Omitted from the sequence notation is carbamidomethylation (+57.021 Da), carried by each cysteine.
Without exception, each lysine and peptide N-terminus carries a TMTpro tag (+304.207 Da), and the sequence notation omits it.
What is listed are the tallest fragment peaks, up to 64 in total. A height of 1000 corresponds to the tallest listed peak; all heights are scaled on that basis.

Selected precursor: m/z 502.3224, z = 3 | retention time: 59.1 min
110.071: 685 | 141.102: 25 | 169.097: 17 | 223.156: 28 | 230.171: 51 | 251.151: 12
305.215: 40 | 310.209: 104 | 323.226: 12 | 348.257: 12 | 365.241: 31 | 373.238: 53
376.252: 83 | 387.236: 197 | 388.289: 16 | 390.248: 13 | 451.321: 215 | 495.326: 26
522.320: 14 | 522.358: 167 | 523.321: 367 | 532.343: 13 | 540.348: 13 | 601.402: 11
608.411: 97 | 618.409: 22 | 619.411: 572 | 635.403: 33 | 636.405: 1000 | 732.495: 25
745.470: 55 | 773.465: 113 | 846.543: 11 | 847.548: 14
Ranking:
1. AFLHIPAK: high
Modifications: only the fixed ones | Molecular formula: C60[13C]14H119N13[15N]4O15 | Calculated mass: 1503.9423 Da | Precursor error: +2.1 ppm | Intensity explained: 93% | Backbone bonds with an ion: 7 of 7 | Protein match: Nidogen-1 (Nid1, P10493) | Protein's organism: Mus musculus | Order not fixed by the main ion series: none
Peak labels: y(1) = 451.321, y(2) = 522.358, y(3) = 619.411, y(3)^2+ = 310.209, y(4) = 732.495, b(1) = 376.252, b(2) = 523.321, b(3) = 636.405, b(4) = 773.465, b(4)^2+ = 387.236, y(3)-H2O = 601.402, a(1) = 348.257, a(2) = 495.326, a(3) = 608.411, a(4) = 745.470, int(PA-CO) = 141.102, int(PA) = 169.097, int(LH-CO) = 223.156, int(LH) = 251.151, immonium H = 110.071, cleaved tag = 305.215

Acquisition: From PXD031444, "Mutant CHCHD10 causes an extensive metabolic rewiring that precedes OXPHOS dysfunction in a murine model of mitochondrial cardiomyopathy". Organism(s): Mus musculus. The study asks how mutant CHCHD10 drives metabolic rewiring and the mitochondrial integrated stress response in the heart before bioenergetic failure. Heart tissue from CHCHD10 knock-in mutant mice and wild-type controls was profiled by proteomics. The proteins were cleaved with trypsin. Instrument used: Orbitrap Fusion Lumos. Fragmentation used: HCD.